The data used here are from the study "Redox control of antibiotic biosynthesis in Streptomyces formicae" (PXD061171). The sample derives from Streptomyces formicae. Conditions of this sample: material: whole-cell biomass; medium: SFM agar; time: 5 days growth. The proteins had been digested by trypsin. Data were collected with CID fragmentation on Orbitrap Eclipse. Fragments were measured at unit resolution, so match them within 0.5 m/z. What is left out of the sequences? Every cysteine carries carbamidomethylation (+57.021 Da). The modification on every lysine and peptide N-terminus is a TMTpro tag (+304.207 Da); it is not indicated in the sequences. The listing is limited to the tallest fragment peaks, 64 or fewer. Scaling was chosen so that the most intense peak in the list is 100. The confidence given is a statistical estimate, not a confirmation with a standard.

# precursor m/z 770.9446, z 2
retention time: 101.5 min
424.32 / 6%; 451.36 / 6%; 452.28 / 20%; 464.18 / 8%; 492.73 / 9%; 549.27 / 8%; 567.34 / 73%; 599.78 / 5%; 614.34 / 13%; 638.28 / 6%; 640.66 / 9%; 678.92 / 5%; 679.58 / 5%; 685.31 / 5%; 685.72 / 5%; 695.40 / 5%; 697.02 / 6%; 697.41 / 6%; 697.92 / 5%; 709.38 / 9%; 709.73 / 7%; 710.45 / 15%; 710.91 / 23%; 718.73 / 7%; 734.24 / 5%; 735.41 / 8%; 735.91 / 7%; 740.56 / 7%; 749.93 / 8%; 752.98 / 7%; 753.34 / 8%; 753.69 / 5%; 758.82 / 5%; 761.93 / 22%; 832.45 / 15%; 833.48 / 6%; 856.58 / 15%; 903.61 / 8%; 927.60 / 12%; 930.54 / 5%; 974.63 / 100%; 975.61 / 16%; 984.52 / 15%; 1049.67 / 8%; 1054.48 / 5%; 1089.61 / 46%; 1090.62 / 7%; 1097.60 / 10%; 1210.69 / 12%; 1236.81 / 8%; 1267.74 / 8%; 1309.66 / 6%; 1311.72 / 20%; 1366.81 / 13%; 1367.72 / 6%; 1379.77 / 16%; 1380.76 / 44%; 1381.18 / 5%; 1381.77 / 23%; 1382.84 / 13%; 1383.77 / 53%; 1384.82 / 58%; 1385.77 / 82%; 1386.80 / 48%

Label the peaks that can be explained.
614.34: y6+ | 685.31: y7+ | 832.45: y8+ | 903.61: y9+ | 974.63: y10+ | 1089.61: y11+ | 452.28: b1+ | 567.34: b2+ | 638.28: b3+ | 709.38: b4+ | 856.58: b5+ | 927.60: b6+ | 984.52: b7+ | 1097.60: b8+ | 1210.69: b9+ | 1267.74: b10+ | 1366.81: b11+ | 549.27: b2-H2O+ | 424.32: a1+ | 761.93: p-H2O++ | 833.48: y8+ M+1 | 975.61: y10+ M+1 | 1090.62: y11+ M+1 | 1367.72: b11+ M+1

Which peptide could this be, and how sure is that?
* FDAAFAGLLGVR [0.99]

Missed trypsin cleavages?
No, none.